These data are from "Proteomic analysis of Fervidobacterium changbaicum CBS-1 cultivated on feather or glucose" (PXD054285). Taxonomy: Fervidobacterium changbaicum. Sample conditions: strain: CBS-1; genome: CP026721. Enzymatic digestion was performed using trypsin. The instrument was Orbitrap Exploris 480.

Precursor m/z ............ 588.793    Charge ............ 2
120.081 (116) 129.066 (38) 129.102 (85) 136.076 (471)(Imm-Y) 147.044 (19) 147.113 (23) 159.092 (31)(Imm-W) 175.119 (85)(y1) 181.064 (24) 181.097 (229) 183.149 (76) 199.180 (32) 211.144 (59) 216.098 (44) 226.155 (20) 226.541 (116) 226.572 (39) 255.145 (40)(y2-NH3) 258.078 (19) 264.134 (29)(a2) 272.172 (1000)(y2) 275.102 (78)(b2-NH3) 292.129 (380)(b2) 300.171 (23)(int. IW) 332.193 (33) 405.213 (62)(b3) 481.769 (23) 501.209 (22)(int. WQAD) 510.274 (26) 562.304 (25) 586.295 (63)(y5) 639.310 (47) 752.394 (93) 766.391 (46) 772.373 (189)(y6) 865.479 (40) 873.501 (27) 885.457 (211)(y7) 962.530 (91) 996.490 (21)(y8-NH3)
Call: YQIWQADPR
Est. probability: 0.99
Other contenders: none
PTMs: none
Intensity explained: 66%
Cleavages seen: 5 of 8
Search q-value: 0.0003
Precursor neutral mass: 1175.571 Da
Cleavage: one end was not made by the enzyme
Residues whose order the peaks leave open: Y1-Q2, Q5-D7